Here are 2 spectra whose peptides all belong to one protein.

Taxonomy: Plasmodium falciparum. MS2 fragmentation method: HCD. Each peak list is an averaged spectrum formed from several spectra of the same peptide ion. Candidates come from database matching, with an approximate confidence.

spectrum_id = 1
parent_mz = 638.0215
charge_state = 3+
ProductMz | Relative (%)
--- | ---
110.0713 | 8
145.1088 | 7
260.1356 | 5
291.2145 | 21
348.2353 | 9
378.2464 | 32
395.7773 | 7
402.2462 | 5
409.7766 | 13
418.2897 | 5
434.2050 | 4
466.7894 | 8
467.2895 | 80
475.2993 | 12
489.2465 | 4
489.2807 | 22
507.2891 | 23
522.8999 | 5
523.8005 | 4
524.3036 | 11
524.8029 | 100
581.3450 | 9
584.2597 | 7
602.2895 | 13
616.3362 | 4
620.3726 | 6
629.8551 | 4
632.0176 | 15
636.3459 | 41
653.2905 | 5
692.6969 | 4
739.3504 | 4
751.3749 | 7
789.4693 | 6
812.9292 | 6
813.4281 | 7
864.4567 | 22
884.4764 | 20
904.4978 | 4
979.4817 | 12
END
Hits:
1. [iTRAQ4plex]-K[iTRAQ4plex]K[iTRAQ4plex]EDDLDFSNLR (99%)
Fragment annotation:
- y3, 402.2462
- y4, 489.2807
- y5, 636.3459
- y6, 751.3749
- y7, 864.4567
- y8, 979.4817
- b3^2+, 409.7766
- b4^2+, 467.2895
- b5^2+, 524.8029
- b6^2+, 581.3450
- b10^2+, 812.9292
- b7-H2O^2+, 629.8551
- parent-H2O^3+, 632.0176
- cleaved tag, 145.1088
- b10^2+ M+1, 813.4281

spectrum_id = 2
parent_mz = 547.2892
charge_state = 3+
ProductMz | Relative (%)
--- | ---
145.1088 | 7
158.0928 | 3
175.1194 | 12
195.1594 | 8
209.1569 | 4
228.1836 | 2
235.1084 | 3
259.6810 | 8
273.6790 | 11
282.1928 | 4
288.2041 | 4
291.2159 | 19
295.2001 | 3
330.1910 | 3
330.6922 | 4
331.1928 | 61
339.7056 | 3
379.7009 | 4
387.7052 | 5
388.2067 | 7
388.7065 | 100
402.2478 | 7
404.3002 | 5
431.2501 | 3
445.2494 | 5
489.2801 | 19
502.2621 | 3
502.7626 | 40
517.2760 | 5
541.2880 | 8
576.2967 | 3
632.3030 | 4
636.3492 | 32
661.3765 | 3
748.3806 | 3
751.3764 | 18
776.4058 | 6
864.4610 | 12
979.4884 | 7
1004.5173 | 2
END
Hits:
1. [iTRAQ4plex]-K[iTRAQ4plex]EDDLDFSNLR (99%)
Fragment annotation:
- y1, 175.1194
- y2, 288.2041
- y3, 402.2478
- y4, 489.2801
- y5, 636.3492
- y6, 751.3764
- y7, 864.4610
- y8, 979.4884
- b1^2+, 209.1569
- b2^2+, 273.6790
- b3, 661.3765
- b3^2+, 331.1928
- b4, 776.4058
- b4^2+, 388.7065
- b5^2+, 445.2494
- b6, 1004.5173
- b6^2+, 502.7626
- b7^2+, 576.2967
- y1-NH3, 158.0928
- b4-H2O^2+, 379.7009
- parent-H2O^3+, 541.2880
- FS internal, 235.1084
- cleaved tag, 145.1088

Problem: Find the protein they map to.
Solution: Uncharacterized protein PF3D7_1120000 (PF11_0207, Q8IIG7).

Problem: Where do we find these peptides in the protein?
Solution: KKEDDLDFSNLR (140-151), KEDDLDFSNLR (141-151).

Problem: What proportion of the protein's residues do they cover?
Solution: 12 of 1070 residues covered (1%).